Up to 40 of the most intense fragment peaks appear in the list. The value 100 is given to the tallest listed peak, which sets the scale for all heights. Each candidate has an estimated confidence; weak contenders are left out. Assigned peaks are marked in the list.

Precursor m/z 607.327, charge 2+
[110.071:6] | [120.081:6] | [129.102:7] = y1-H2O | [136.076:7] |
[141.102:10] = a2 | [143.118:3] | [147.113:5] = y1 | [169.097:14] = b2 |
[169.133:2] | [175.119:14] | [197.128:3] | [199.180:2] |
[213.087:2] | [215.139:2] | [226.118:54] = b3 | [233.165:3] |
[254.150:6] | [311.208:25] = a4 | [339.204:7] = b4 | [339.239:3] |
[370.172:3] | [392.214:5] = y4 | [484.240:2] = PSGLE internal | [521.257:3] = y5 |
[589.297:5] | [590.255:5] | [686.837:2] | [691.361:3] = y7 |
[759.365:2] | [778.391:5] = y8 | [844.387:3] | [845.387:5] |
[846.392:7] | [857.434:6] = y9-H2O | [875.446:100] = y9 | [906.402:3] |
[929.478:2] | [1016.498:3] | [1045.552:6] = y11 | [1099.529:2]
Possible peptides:
#1 (+26.02)-AAGIPSGLESGTK | 85%
#2 something else | 15%
Mods: an acetaldehyde adduct on the N-terminus | Monoisotopic mass: 1212.6350 Da | Explained intensity: 71% | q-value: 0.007 | Source protein: ALY protein (aly, Q1MSG9) | Position in protein: 86-98

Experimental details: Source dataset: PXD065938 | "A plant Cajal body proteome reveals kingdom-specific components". The sample derives from Nicotiana benthamiana. Sample conditions: material: leaf nuclear fractions and isolated Cajal bodies; extract: fluorescence-activated sorted nuclei and particles, crosslink reversed; method: label-free, Orbitrap Exploris 480, top20 HCD; pooled peak list. Digest: trypsin. Charge deconvolution was applied to those fragments whose charge was readable.